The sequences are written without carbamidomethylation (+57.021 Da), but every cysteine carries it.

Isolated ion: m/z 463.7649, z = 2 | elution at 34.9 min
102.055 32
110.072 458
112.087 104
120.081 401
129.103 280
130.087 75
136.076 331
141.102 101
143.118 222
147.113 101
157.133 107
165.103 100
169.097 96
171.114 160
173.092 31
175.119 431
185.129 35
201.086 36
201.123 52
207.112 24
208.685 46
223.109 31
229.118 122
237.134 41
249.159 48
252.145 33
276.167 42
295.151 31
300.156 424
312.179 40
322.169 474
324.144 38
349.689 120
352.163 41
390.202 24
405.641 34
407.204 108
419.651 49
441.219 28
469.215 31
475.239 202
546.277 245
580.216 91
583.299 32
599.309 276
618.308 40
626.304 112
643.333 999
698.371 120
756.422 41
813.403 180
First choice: GLIPAYHR
Estimated confidence: secure, 99%
Other candidates: n/a
Mods: none; Theoretical neutral mass: 925.5134 Da; Error: +2.0 ppm; Bonds covered: 6 of 7; Measured neutral mass: 925.515 Da
Peaks accounted for: 643.333 -> y5; 322.169 -> y5^2+; 110.072 -> H immonium; 175.119 -> y1; 136.076 -> Y immonium; 546.277 -> y4; 143.118 -> a2; 475.239 -> y3; 171.114 -> b2; 626.304 -> y5-17; 112.087 -> R-17 immonium; 141.102 -> int. PA-28; 169.097 -> int. PA; 756.422 -> y6; 312.179 -> y2; 295.151 -> y2-17

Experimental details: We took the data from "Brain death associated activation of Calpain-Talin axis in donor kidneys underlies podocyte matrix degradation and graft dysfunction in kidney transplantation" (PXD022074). The origin of the sample is Homo sapiens. Sample conditions: run type: fraction series; material: kidney cortex biopsy, pooled; fraction: gel slice 17. The peptides result from digestion with trypsin. MS used: Q Exactive HF.